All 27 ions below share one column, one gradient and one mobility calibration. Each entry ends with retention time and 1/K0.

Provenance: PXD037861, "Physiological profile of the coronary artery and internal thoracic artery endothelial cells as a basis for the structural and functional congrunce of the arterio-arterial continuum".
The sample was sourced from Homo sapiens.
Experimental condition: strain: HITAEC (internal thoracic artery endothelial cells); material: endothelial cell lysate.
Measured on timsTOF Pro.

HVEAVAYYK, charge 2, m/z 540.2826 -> 1/K0 0.927, RT 11.5 min
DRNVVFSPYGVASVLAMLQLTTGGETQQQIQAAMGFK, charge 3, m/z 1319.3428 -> 1/K0 1.203, RT 47.3 min
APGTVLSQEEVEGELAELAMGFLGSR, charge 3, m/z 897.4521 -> 1/K0 1.158, RT 47.3 min
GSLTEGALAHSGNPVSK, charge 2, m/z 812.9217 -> 1/K0 1.123, RT 15.4 min
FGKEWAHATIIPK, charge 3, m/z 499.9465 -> 1/K0 0.896, RT 20.1 min
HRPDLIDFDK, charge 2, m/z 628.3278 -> 1/K0 0.940, RT 17.4 min
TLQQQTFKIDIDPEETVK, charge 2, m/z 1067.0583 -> 1/K0 1.236, RT 28.1 min
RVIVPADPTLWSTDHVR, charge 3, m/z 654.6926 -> 1/K0 0.979, RT 25.2 min
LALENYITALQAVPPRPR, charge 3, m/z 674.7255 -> 1/K0 0.977, RT 36.6 min
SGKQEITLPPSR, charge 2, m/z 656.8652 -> 1/K0 0.956, RT 13.4 min
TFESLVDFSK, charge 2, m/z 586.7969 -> 1/K0 0.905, RT 29.0 min
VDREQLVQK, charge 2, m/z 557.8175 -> 1/K0 0.910, RT 8.8 min
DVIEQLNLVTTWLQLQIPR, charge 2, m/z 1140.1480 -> 1/K0 1.253, RT 47.6 min
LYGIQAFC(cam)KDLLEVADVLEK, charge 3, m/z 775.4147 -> 1/K0 0.975, RT 46.9 min
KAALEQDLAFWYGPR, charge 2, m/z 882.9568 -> 1/K0 1.120, RT 32.6 min
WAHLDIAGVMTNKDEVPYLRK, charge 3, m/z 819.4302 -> 1/K0 1.053, RT 30.2 min
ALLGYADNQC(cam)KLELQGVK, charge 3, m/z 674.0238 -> 1/K0 0.937, RT 25.7 min
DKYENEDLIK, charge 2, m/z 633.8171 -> 1/K0 0.953, RT 13.8 min
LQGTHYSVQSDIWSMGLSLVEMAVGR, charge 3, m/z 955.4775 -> 1/K0 1.079, RT 47.3 min
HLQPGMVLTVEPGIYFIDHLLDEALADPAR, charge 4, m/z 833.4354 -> 1/K0 1.085, RT 47.2 min
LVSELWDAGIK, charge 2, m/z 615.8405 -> 1/K0 0.919, RT 29.3 min
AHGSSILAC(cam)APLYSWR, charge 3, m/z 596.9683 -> 1/K0 0.857, RT 30.3 min
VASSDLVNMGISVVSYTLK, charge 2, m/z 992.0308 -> 1/K0 1.201, RT 44.9 min
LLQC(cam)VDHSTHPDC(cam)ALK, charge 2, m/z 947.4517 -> 1/K0 1.189, RT 14.0 min
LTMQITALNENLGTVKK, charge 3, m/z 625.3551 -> 1/K0 0.898, RT 27.5 min
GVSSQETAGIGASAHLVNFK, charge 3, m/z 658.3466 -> 1/K0 0.968, RT 23.9 min
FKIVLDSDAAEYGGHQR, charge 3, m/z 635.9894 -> 1/K0 0.940, RT 21.6 min